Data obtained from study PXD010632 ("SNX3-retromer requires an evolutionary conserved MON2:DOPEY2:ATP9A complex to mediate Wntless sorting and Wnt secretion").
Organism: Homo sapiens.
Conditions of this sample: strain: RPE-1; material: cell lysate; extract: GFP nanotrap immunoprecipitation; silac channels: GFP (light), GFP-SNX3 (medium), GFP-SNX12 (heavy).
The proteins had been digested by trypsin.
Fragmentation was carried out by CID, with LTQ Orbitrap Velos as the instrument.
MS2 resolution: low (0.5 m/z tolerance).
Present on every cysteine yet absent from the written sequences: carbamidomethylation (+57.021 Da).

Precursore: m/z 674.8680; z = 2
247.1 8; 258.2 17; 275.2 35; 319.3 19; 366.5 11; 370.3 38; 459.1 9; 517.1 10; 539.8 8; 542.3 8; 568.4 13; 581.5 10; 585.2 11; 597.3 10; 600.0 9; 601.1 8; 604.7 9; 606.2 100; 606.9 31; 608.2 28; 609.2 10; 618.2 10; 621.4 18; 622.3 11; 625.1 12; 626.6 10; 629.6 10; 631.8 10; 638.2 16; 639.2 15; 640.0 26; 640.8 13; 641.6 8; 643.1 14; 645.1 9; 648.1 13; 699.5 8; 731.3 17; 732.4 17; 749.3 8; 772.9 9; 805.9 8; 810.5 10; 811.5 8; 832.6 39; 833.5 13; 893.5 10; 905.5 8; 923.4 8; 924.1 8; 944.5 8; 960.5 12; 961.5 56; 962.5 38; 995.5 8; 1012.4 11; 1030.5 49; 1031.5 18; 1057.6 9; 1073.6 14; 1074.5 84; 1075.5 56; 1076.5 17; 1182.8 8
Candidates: {"HHIETGGGQLPAK(+4)": 0.99}
Calculated monoisotopic mass: 1347.7197 Da; Matched intensity: 56%; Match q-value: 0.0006; From protein: Stalled ribosome sensor GCN1 (GCN1, Q92616); Location: 2538-2550; Protein's organism: Homo sapiens
What each peak is:
m/z 247.1: a2
m/z 275.2: b2
m/z 319.3: y3
m/z 366.5: y8++
m/z 370.3: b3-H2O
m/z 517.1: b4
m/z 542.3: y5-H2O
m/z 606.2: y12++
m/z 618.2: b5
m/z 731.3: y8
m/z 732.4: b7
m/z 832.6: y9
m/z 833.5: y9 isotope
m/z 944.5: y10-NH3
m/z 961.5: y10
m/z 962.5: y10 isotope
m/z 1030.5: b10
m/z 1031.5: b10 isotope
m/z 1057.6: y11-NH3
m/z 1074.5: y11
m/z 1075.5: y11 isotope